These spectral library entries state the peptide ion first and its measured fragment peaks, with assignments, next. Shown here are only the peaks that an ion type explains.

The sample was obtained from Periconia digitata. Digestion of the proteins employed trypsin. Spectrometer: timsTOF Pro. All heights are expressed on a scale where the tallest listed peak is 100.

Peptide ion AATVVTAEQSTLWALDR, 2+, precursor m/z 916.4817
290.1450 2.4 <y2>
325.1840 8.7 <b4-H2O>
343.1930 5.8 <b4>
403.2280 5.9 <y3>
424.2510 10.8 <b5-H2O>
442.2600 15.4 <b5>
474.2650 20.5 <y4>
596.3400 12.8 <b7-H2O>
614.3500 7.2 <b7>
660.3390 39.8 <y5>
725.3840 6.0 <b8-H2O>
743.3900 17.7 <b8>
773.4270 10.6 <y6>
853.4350 4.6 <b9-H2O>
871.4480 10.2 <b9>
874.4740 20.0 <y7>
940.4680 2.6 <b10-H2O>
958.4840 6.7 <b10>
961.5040 32.8 <y8>
1041.5100 3.1 <b11-H2O>
1089.5649 33.7 <y9>
1154.5980 7.5 <b12-H2O>
1172.6140 9.0 <b12>
1218.6050 29.8 <y10>
1289.6390 20.2 <y11>
1373.6760 2.8 <y12-NH3>
1374.6870 2.9 <y12-NH3 isotope>
1390.6880 22.2 <y12>
1489.7419 8.9 <y13>
1831.9430 100.0 <prec>
P(correct): 99%

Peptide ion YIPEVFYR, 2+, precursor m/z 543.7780
338.1820 1.9 <y2>
485.2500 2.4 <y3>
584.3150 33.2 <y4>
636.2960 1.6 <int(PEVFY)>
695.3390 1.3 <y5-H2O>
713.3540 28.1 <y5>
810.4110 100.0 <y6>
P(correct): 99%

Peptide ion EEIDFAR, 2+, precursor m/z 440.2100
246.1560 1.0 <y2>
259.0920 1.5 <b2>
302.1600 1.6 <y5-H2O^2>
354.1600 1.1 <b3-H2O>
375.2110 1.3 <y3-H2O>
393.2220 22.2 <y3>
490.2440 4.6 <y4-H2O>
491.2180 1.5 <y4-NH3>
508.2470 100.0 <y4>
604.3010 2.4 <y5-NH3>
621.3300 70.4 <y5>
732.3620 4.2 <y6-H2O>
750.3730 26.4 <y6>
P(correct): 99%